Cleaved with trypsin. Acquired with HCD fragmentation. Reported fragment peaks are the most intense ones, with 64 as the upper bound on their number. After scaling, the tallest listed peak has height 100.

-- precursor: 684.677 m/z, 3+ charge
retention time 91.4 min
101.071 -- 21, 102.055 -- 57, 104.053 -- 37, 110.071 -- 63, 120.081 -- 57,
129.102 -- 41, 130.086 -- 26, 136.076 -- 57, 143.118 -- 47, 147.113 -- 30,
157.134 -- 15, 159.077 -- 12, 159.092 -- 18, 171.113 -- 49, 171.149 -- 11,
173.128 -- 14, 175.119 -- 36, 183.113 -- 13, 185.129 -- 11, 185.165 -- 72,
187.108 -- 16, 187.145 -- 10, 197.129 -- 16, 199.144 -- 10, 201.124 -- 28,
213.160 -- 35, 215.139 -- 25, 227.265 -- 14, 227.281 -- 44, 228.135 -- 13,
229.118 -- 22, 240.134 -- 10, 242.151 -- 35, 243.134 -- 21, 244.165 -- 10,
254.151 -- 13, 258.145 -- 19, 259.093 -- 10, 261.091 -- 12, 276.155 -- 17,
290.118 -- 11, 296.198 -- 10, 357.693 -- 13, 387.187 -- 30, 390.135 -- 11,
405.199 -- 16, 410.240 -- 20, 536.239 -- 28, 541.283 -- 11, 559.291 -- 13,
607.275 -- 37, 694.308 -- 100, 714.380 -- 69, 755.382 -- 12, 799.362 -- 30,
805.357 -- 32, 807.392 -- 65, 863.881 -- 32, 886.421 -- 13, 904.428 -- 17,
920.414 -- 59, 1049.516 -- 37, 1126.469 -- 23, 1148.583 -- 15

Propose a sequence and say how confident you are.
VAAMSVMDVVELISAMEEK (99%)

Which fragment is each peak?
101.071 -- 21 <n/a>, 102.055 -- 57 <immonium E>, 104.053 -- 37 <immonium M>, 110.071 -- 63 <n/a>, 120.081 -- 57 <n/a>,
129.102 -- 41 <y1-H2O>, 130.086 -- 26 <y1-NH3>, 136.076 -- 57 <n/a>, 143.118 -- 47 <a2>, 147.113 -- 30 <y1>,
157.134 -- 15 <n/a>, 159.077 -- 12 <n/a>, 159.092 -- 18 <n/a>, 171.113 -- 49 <b2>, 171.149 -- 11 <n/a>,
173.128 -- 14 <n/a>, 175.119 -- 36 <n/a>, 183.113 -- 13 <n/a>, 185.129 -- 11 <n/a>, 185.165 -- 72 <n/a>,
187.108 -- 16 <n/a>, 187.145 -- 10 <n/a>, 197.129 -- 16 <n/a>, 199.144 -- 10 <n/a>, 201.124 -- 28 <n/a>,
213.160 -- 35 <n/a>, 215.139 -- 25 <n/a>, 227.265 -- 14 <n/a>, 227.281 -- 44 <n/a>, 228.135 -- 13 <n/a>,
229.118 -- 22 <n/a>, 240.134 -- 10 <n/a>, 242.151 -- 35 <b3>, 243.134 -- 21 <n/a>, 244.165 -- 10 <n/a>,
254.151 -- 13 <n/a>, 258.145 -- 19 <y2-H2O>, 259.093 -- 10 <n/a>, 261.091 -- 12 <n/a>, 276.155 -- 17 <y2>,
290.118 -- 11 <AMS internal>, 296.198 -- 10 <n/a>, 357.693 -- 13 <n/a>, 387.187 -- 30 <y3-H2O>, 390.135 -- 11 <MEE internal>,
405.199 -- 16 <y3>, 410.240 -- 20 <n/a>, 536.239 -- 28 <y4>, 541.283 -- 11 <b6-H2O>, 559.291 -- 13 <b6>,
607.275 -- 37 <y5>, 694.308 -- 100 <y6>, 714.380 -- 69 <n/a>, 755.382 -- 12 <n/a>, 799.362 -- 30 <n/a>,
805.357 -- 32 <b8>, 807.392 -- 65 <y7>, 863.881 -- 32 <n/a>, 886.421 -- 13 <b9-H2O>, 904.428 -- 17 <b9>,
920.414 -- 59 <n/a>, 1049.516 -- 37 <y9>, 1126.469 -- 23 <n/a>, 1148.583 -- 15 <y10>

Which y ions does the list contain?
y1, y2, y3, y4, y5, y6, y7, y9 and y10.

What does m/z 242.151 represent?
m/z 242.151 is assigned as b3, that is, the first 3 residues (VAA), charge 1+.

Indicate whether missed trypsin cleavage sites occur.
No missed cleavages.

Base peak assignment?
At m/z 694.308: y6, corresponding to the last 6 residues (SAMEEK), charge 1+.